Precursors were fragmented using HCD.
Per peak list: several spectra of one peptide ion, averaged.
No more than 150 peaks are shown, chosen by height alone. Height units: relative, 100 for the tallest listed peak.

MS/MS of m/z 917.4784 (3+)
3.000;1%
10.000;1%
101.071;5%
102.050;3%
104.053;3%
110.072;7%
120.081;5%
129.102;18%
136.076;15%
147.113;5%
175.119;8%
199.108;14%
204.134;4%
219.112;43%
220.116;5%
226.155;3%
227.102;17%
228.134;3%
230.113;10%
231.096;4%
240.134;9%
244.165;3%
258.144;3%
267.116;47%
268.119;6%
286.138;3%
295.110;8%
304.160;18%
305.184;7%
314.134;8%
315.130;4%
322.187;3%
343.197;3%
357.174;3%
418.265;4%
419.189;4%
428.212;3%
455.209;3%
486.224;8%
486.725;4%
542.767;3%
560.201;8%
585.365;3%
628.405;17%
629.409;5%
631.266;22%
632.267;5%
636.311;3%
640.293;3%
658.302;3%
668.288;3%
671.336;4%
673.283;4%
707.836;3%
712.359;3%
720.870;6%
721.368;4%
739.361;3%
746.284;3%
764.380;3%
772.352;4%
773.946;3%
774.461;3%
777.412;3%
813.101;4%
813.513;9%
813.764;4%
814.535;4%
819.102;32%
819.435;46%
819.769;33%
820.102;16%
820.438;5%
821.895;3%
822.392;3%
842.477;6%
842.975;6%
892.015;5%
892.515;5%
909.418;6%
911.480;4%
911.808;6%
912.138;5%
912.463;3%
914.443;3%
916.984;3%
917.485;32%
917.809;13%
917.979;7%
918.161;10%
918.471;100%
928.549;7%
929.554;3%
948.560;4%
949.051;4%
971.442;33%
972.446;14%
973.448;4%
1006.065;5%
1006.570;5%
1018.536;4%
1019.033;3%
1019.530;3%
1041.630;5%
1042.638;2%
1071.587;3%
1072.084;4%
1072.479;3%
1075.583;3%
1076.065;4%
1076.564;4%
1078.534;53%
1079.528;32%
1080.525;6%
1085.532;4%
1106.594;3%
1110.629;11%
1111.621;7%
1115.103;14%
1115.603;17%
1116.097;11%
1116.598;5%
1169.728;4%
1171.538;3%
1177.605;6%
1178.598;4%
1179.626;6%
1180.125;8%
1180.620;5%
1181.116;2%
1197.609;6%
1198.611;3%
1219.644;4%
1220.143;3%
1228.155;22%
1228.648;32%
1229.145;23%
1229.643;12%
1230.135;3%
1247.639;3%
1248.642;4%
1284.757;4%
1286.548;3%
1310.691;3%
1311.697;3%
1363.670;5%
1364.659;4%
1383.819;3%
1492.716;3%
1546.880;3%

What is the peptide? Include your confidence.
1) EKSEQLEQQLQVLLLPKDPDDER (0.99)

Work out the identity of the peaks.
971.442 (y8+) | 917.485 (precursor+++) | 631.266 (y5+) | 304.160 (y2+) | 972.446 (y8+ isotope) | 917.809 (precursor+++ isotope) | 240.134 (b2-H2O+) | 175.119 (y1+) | 486.224 (y8++) | 1197.609 (y10+) | 911.808 (precursor-H2O+++ isotope) | 720.870 (b12++) | 912.138 (precursor-H2O+++ 2nd isotope) | 632.267 (y5+ isotope) | 101.071 (imm Q) | 911.480 (precursor-H2O+++) | 1018.536 (y17++) | 419.189 (y3+) | 721.368 (b12++ isotope) | 671.336 (b11++) | 973.448 (y8+ 2nd isotope) | 486.725 (y8++ isotope) | 1019.033 (y17++ isotope) | 1198.611 (y10+ isotope) | 1310.691 (y11+) | 668.288 (int(PKDPDD)) | 712.359 (b12-NH3++) | 1019.530 (y17++ 2nd isotope) | 777.412 (b13++) | 912.463 (precursor-H2O+++ 3rd isotope) | 542.767 (y9++) | 258.144 (b2+) | 1311.697 (y11+ isotope)

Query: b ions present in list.
b2, b11, b12 and b13.